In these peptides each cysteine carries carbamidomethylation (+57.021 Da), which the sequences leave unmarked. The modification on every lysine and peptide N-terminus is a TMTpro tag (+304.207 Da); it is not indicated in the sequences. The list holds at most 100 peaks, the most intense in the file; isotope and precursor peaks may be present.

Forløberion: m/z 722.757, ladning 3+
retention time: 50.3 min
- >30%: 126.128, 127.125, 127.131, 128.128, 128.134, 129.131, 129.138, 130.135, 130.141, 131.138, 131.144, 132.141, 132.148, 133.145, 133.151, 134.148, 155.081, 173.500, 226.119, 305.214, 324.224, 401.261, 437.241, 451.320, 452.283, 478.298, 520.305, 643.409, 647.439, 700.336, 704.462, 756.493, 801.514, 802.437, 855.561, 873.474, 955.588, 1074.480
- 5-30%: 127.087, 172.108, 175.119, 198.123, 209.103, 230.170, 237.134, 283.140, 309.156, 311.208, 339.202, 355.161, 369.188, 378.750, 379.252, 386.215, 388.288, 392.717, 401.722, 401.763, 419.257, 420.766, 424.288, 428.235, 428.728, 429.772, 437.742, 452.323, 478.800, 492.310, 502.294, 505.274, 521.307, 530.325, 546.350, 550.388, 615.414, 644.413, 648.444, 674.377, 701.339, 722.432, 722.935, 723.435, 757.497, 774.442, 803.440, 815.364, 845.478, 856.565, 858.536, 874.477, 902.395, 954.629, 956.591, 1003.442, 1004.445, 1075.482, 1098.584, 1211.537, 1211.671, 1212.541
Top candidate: GGTPGQAPGALPGPGPVK (confidence 99%)
Monoisotopic mass: 2165.2454 Da | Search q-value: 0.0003 | Residues the ladder does not order: G1-G2, P4-G5, P8-A10
Peak assignments:
126.13 tag reporter
127.09 int PG-CO
127.13 tag reporter
127.13 tag reporter
128.13 tag reporter
128.13 tag reporter
129.13 tag reporter
129.14 tag reporter
130.14 tag reporter
130.14 tag reporter
131.14 tag reporter
131.14 tag reporter
132.14 tag reporter
132.15 tag reporter
133.15 tag reporter
133.15 tag reporter
134.15 tag reporter
155.08 int PG
226.12 int APG
283.14 int PGQ
305.21 tag ion
309.16 int PGPG
324.22 y3++
339.20 int PGAL
401.26 y5++
401.76 y5++ isotope
419.26 b2+
429.77 y6++
451.32 y1+
452.32 y1+ isotope
478.30 y7++
478.80 y7++ isotope
492.31 a3+
502.29 b3-H2O+
505.27 int PGPGPV
520.31 b3+
521.31 b3+ isotope
550.39 y2+
647.44 y3+
648.44 y3+ isotope
674.38 b5+
704.46 y4+
774.44 a6+
801.51 y5+
802.44 b6+
803.44 b6+ isotope
845.48 a7+
858.54 y6+
873.47 b7+
874.48 b7+ isotope
955.59 y7+
956.59 y7+ isotope
1098.58 b10+
1211.67 b11+

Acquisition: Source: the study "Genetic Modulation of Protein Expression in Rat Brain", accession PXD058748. Sample source (organism): Rattus norvegicus. Sample conditions: material: whole brain. Protein digestion was performed with trypsin. The mass spectrometer used was Orbitrap Fusion, with HCD as the fragmentation method.